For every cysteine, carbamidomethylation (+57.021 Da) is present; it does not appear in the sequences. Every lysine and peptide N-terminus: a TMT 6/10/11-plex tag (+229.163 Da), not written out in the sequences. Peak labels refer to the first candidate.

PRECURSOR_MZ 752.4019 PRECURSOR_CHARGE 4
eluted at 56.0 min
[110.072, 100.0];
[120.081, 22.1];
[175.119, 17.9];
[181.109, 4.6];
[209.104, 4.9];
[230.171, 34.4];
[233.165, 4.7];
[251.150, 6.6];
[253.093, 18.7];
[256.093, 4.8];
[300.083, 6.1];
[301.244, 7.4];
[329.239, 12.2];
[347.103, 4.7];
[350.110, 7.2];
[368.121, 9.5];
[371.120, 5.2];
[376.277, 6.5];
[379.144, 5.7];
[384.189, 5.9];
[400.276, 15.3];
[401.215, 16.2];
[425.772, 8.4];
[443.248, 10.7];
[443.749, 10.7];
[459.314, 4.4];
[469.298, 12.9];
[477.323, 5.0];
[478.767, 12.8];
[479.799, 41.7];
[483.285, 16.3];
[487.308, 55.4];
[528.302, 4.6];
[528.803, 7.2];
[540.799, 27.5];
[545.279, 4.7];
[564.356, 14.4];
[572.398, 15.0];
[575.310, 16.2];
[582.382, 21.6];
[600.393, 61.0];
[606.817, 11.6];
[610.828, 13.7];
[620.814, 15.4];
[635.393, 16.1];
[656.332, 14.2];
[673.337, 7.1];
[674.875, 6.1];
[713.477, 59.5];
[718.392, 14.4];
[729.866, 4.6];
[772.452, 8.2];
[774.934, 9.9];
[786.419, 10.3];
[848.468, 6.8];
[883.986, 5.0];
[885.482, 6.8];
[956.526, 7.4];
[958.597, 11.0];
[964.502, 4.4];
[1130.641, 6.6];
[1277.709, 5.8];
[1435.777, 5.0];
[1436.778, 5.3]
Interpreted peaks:
immonium H: 110.072
immonium F: 120.081
y1: 175.119
whole tag: 230.171
LH internal: 251.150
HD internal: 253.093
a1: 301.244
b1: 329.239
DCA internal: 347.103
HDD internal: 368.121
CAF internal: 379.144
y3-NH3: 384.189
b2: 400.276
y3: 401.215
b6++: 425.772
a3: 459.314
b3-H2O: 469.298
y6++: 479.799
b7++: 483.285
b3: 487.308
y7-H2O++: 528.302
y7-NH3++: 528.803
b8++: 540.799
a4: 572.398
b4-H2O: 582.382
b4: 600.393
b9++: 620.814
b10++: 656.332
y10++: 674.875
b5: 713.477
y11++: 718.392
b11++: 729.866
y12++: 774.934
y13++: 848.468
y14++: 883.986
y6: 958.597
y8: 1130.641
y9: 1277.709
y11: 1435.777
y11 isotope: 1436.778
Likeliest peptide: VASILHDDCAFLSAFGDLSKPER [99%]
PTMs: only the fixed ones
Molecular formula: C128[13C]8H214N32[15N]2O40S
Calculated mass: 3005.5686 Da
Precursor mass error: +3.3 ppm
Cleavages seen: 18 of 22
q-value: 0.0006
Protein match: Endoplasmic reticulum resident protein 44 (Erp44, Q9D1Q6)
Protein positions: 181-203
Likely interfering peptide: EADQLVAVEALIHASTK [z=3] - y1 376.277, y2 477.323, b3 545.279, y3 564.356, y4 635.393, b4 673.337, y5 772.452, b5 786.419, b7 956.526

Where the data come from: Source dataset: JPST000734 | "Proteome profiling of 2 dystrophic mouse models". In terms of species, the sample is from Mus musculus. The digesting enzyme was trypsin. Acquired on Q Exactive with HCD.